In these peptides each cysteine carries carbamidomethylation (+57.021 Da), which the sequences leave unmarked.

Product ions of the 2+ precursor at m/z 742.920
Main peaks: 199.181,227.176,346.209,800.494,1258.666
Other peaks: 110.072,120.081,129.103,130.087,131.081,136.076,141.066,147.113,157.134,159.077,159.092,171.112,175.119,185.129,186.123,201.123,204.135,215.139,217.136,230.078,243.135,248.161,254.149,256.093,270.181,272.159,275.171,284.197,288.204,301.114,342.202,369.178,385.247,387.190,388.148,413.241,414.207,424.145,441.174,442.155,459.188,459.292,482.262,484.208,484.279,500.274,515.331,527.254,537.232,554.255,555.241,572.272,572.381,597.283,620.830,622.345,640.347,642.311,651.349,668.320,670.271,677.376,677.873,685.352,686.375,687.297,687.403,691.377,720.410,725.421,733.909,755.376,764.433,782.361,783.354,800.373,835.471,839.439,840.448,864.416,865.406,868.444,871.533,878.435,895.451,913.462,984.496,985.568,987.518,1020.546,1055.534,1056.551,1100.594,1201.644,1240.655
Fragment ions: 147.113: y1 | 204.135: y2 | 275.171: y3 | 346.209: y4 | 459.292: y5 | 572.381: y6 | 687.403: y7 | 800.494: y8 | 871.533: y9 | 985.568: y10 | 1100.594: y11 | 1201.644: y12 | 1258.666: y13 | 686.375: y14^2+ | 227.176: b2 | 284.197: b3 | 385.247: b4 | 500.274: b5 | 685.352: b7 | 913.462: b9 | 129.103: y1-H2O | 130.087: y1-NH3 | 186.123: y2-H2O | 484.279: y10-H2O^2+ | 1240.655: y13-H2O | 620.830: y13-H2O^2+ | 677.376: y14-H2O^2+ | 482.262: b5-H2O | 597.283: b6-NH3 | 668.320: b7-NH3 | 895.451: b9-H2O | 199.181: a2 | 733.909: precursor-H2O^2+ | 131.081: GT-CO internal | 141.066: GT-H2O internal | 157.134: AL-CO internal | 159.077: GT internal | 171.112: IG internal | 185.129: AL internal | 230.078: DN internal | 254.149: IGT-H2O internal | 272.159: IGT internal | 301.114: DNA internal | 342.202: LDI internal | 387.190: IGTD internal | 388.148: GTDN internal | 413.241: ALDI internal | 677.873: y14-H2O^2+ isotope
First choice: LIGTDNALDIIAAGK
ID confidence: secure, 99%
Next best: none
Formula: C65H113N17O22 | Calculated monoisotopic mass: 1483.8246 Da | Backbone bonds with an ion: 14 of 14 | Residues whose order the peaks leave open: none

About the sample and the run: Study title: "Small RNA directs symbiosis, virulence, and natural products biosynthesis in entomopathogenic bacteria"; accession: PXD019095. Sample species: Photorhabdus laumondii. Cleaved with trypsin. Run on Q Exactive.